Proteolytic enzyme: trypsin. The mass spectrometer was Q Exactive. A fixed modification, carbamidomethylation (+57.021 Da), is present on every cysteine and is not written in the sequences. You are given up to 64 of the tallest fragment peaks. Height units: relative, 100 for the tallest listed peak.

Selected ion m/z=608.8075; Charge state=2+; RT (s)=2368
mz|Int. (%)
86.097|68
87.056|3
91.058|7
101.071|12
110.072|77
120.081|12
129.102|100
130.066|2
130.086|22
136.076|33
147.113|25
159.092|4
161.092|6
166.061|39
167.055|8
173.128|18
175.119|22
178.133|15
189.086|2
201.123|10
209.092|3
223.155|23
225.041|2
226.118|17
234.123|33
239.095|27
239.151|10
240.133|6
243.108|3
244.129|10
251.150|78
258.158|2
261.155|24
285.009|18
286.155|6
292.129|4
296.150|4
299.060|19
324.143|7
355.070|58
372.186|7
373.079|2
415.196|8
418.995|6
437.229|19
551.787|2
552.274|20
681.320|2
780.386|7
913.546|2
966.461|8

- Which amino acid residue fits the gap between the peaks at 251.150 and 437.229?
  The spacing comes out at 186.079. That corresponds to tryptophan (W), residue mass 186.079.

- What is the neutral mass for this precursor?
  Neutral mass: 1215.600 Da; formula: (m/z − 1.00728) × 2.

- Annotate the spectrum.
  - 147.113: y1 +K
- 261.155: y2 +N
- 552.274: y4 +YQ
- 681.320: y5 +E
- 780.386: y6 +V
- 966.461: y7 +W
- 251.150: b2 +LH
- 437.229: b3 +W
- 129.102: y1-H2O
- 130.086: y1-NH3
- 244.129: y2-NH3
- 372.186: y3-NH3
- 223.155: a2
- 243.108: int. QN
- 258.158: int. WV-CO
- 286.155: int. WV
- 292.129: int. YQ
- 296.150: int. HW-CO
- 324.143: int. HW
- 415.196: int. WVE
- 86.097: immonium L/I
- 87.056: immonium N
- 101.071: immonium Q
- 110.072: immonium H
- 136.076: immonium Y
- 159.092: immonium W

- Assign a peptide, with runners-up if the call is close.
  LHWVEYQNK
ID confidence: very strong, 99%
Could also be: none in contention

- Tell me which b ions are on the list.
  b2 and b3.